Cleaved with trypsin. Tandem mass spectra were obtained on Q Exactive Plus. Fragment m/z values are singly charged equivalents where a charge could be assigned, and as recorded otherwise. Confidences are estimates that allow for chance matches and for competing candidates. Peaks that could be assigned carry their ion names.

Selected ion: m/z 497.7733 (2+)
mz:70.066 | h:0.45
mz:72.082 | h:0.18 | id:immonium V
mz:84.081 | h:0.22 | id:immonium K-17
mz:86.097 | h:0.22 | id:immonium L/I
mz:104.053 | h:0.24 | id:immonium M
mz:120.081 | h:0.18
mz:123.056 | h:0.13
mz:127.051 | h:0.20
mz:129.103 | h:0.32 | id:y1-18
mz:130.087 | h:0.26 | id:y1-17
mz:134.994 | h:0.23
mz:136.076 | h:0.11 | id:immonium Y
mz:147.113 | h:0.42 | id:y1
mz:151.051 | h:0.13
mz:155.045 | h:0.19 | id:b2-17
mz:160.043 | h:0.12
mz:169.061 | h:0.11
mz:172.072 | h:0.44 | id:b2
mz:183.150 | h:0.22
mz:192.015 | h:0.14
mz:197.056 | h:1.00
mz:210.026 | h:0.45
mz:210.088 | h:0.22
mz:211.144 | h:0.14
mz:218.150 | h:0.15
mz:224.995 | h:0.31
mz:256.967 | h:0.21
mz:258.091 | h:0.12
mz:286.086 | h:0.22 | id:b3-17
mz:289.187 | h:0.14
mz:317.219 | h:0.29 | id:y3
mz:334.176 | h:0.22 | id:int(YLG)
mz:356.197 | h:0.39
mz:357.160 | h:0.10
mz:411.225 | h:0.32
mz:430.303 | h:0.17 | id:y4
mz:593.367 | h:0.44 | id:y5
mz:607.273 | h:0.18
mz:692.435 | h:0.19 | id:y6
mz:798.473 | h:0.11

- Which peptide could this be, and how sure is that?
  1. GNMVYLGIK - 99%

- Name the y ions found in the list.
  y1, y3, y4, y5 and y6.